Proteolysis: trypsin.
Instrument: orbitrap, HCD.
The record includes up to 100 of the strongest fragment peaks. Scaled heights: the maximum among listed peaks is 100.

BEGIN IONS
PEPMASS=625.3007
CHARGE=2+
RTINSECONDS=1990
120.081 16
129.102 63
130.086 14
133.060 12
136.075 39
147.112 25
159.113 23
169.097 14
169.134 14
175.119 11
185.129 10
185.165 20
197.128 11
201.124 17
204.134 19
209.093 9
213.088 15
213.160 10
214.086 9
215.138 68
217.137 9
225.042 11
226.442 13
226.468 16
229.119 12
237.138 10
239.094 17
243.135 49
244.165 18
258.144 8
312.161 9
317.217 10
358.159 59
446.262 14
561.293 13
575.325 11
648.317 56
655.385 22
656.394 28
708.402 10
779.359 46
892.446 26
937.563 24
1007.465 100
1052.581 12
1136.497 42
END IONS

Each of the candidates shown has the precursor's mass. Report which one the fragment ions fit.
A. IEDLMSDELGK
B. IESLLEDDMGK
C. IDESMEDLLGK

Answer: A
Matched ions (b and y): 12 for A, 5 for B and 7 for C.

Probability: 99%
Annotation:
129.102 y1-H2O
130.086 y1-NH3
147.112 y1
201.124 internal DL-CO
204.134 y2
215.138 a2
229.119 internal DL
243.135 b2
317.217 y3
358.159 b3
446.262 y4
561.293 y5
648.317 y6
779.359 y7
892.446 y8
1007.465 y9
1136.497 y10